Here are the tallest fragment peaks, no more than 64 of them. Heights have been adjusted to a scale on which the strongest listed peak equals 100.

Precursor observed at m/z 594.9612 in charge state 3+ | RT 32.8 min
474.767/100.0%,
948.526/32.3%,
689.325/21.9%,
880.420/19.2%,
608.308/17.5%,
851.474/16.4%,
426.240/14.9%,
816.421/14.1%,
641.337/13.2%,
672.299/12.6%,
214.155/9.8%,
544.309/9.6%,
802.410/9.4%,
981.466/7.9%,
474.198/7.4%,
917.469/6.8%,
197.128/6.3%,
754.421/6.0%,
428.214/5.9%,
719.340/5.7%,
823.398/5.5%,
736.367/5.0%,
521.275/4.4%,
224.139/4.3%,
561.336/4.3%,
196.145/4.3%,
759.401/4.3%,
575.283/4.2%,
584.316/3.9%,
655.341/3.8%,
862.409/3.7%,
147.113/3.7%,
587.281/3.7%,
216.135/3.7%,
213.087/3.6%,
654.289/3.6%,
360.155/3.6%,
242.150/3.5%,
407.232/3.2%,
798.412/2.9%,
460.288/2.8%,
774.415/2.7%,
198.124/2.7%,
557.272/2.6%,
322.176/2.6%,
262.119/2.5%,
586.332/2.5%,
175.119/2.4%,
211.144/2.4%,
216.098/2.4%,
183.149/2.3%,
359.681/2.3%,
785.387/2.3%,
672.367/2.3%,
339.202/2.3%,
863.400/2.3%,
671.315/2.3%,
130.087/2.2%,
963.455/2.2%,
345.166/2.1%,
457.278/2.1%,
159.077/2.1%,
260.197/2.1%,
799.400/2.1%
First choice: KSPDFNLTGSQSNM(+15.99)LK
Estimated confidence: very strong, 99%
PTMs: oxidation on M14
Chemical formula: C75H123N21O27S
Monoisotopic mass: 1781.8618 Da
Mass error: -0.0 ppm
Intensity explained: 45%
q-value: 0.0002
Protein match: Glutamate receptor ionotropic, NMDA 2A (Grin2a, P35436)
Protein positions: 881-896
Residues whose order the peaks leave open: K1-S2, P3-D4
Matched peaks:
474.767/100.0% <none>,
948.526/32.3% <none>,
689.325/21.9% <b(6)+>,
880.420/19.2% <y(8)+>,
608.308/17.5% <y(5)+>,
851.474/16.4% <none>,
426.240/14.9% <none>,
816.421/14.1% <y(8)-CH4SO+>,
641.337/13.2% <none>,
672.299/12.6% <b(6)-NH3+>,
214.155/9.8% <none>,
544.309/9.6% <y(5)-CH4SO+>,
802.410/9.4% <b(7)+>,
981.466/7.9% <y(9)+>,
474.198/7.4% <internal PDFN>,
917.469/6.8% <y(9)-CH4SO+>,
197.128/6.3% <none>,
754.421/6.0% <none>,
428.214/5.9% <b(4)+>,
719.340/5.7% <y(6)-NH3+>,
823.398/5.5% <y(7)+>,
736.367/5.0% <y(6)+>,
521.275/4.4% <y(4)+>,
224.139/4.3% <none>,
561.336/4.3% <none>,
196.145/4.3% <none>,
759.401/4.3% <y(7)-CH4SO+>,
575.283/4.2% <b(5)+>,
584.316/3.9% <none>,
655.341/3.8% <none>,
862.409/3.7% <y(8)-H2O+>,
147.113/3.7% <y(1)+>,
587.281/3.7% <internal PDFNL>,
216.135/3.7% <b(2)+>,
213.087/3.6% <none>,
654.289/3.6% <none>,
360.155/3.6% <internal PDF>,
242.150/3.5% <none>,
407.232/3.2% <y(3)+>,
798.412/2.9% <none>,
460.288/2.8% <none>,
774.415/2.7% <a(7)+>,
198.124/2.7% <b(2)-H2O+>,
557.272/2.6% <b(5)-H2O+>,
322.176/2.6% <none>,
262.119/2.5% <none>,
586.332/2.5% <none>,
175.119/2.4% <none>,
211.144/2.4% <none>,
216.098/2.4% <none>,
183.149/2.3% <none>,
359.681/2.3% <y(6)-H2O++>,
785.387/2.3% <b(7)-NH3+>,
672.367/2.3% <y(6)-CH4SO+>,
339.202/2.3% <none>,
863.400/2.3% <y(8)-NH3+>,
671.315/2.3% <b(6)-H2O+>,
130.087/2.2% <y(1)-NH3+>,
963.455/2.2% <y(9)-H2O+>,
345.166/2.1% <b(6)++>,
457.278/2.1% <y(4)-CH4SO+>,
159.077/2.1% <none>,
260.197/2.1% <y(2)+>,
799.400/2.1% <none>
Probable co-eluting peptide: QLPPLGPTNPR [z=2] - y(1)+ 175.119, b(2)+ 242.150, b(3)+ 339.202, y(5)+ 584.316, y(6)+ 641.337, y(7)+ 754.421, y(8)+ 851.474, y(9)+ 948.526

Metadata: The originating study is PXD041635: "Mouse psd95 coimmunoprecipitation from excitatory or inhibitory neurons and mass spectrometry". The sample analysed here came from Mus musculus. The study identifies PSD95-associated proteins in excitatory versus inhibitory neurons of mouse brain. A Cre-dependent PSD95-GFP knock-in was expressed in CaMKII-positive excitatory or vGAT-positive inhibitory neurons, and PSD95 complexes were pulled down with a GFP nanobody for proteomic analysis. GFP nanobody immunoisolation; DTT reduction, IAA alkylation, TCA/acetone precipitation, trypsin/LysC digestion, HLB desalting; 20% of peptides analysed by nano-LC-MS/MS on a Q Exactive Plus with an 85 min gradient. Sample conditions: genotype: PSD95-GFP knock-in, Cre in CaMKII excitatory neurons; neuron type: excitatory; extract: GFP nanobody pull-down of PSD95 complexes. Digestion of the proteins employed trypsin. Peptides were fragmented with HCD.